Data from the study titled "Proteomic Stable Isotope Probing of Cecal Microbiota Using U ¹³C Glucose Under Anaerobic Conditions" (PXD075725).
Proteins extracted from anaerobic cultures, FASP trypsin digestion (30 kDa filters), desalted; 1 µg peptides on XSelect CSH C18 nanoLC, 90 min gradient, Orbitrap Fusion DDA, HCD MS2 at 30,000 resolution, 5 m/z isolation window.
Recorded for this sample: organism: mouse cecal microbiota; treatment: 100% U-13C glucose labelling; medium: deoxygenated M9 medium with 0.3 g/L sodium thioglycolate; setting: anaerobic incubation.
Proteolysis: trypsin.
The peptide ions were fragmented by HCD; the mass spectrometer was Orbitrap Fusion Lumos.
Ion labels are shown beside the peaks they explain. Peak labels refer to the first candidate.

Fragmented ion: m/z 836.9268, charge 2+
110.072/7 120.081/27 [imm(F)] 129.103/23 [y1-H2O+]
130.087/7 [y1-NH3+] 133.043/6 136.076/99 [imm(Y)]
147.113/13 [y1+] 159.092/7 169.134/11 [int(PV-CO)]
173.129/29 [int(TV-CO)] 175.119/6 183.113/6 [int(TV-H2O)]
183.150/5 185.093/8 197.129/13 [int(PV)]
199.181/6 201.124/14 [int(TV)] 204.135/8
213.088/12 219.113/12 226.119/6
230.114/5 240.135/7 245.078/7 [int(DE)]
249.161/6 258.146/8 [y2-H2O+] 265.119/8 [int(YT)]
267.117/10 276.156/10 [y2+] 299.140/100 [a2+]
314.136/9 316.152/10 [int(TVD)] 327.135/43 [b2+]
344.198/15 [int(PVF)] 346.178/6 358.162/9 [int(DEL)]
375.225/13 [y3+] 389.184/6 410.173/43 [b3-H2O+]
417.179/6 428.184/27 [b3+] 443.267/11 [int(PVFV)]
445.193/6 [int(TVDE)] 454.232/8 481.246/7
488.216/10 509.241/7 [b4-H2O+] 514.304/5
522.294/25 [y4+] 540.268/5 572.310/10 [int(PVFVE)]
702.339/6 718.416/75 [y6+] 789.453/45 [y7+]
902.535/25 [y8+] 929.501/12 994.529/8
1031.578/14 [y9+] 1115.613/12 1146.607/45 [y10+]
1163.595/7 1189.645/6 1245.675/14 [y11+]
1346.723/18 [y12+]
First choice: YYTVDELAPVFVEK (99%)
Chemical formula: C80H117N15O24
Calculated monoisotopic mass: 1671.8396 Da
Mass error: -0.3 ppm
Backbone bonds with an ion: 11 of 13
Stretches of unproven order: P9-V10